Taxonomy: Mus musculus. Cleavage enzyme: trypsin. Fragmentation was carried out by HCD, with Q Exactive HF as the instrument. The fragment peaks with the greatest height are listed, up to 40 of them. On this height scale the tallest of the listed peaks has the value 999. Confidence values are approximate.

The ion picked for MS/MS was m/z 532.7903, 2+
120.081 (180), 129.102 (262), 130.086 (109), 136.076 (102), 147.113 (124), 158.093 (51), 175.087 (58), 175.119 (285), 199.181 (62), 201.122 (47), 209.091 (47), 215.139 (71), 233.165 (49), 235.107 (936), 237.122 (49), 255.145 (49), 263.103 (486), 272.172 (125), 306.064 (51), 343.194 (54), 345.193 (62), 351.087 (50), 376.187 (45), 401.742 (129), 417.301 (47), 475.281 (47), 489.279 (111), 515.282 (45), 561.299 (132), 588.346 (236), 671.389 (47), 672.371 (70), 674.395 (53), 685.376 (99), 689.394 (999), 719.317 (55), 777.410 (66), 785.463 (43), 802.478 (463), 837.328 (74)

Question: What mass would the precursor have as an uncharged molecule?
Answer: 1063.566 Da, found by subtracting 1.00728 from the m/z and multiplying the difference by 2.

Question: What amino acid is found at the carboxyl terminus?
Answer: The residue is lysine (K).

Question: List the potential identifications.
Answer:
#1 DFITSRPTK [very high, 99%]

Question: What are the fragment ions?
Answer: y6 689.394 | a2 235.107 | b2 263.103 | y7 802.478 | y1-18 129.102 | y5 588.346 | imm F 120.081 | y7(2+) 401.742 | y1 147.113 | y1-17 130.086 | internal IT 215.139 | y6-17 672.371 | y6-18 671.389 | y8(2+) 475.281 | b3 376.187

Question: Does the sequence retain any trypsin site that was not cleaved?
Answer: None present.

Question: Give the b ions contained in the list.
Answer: b2 and b3.

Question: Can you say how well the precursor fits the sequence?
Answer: theoretical_mz=532.7904; error=-0.2 ppm.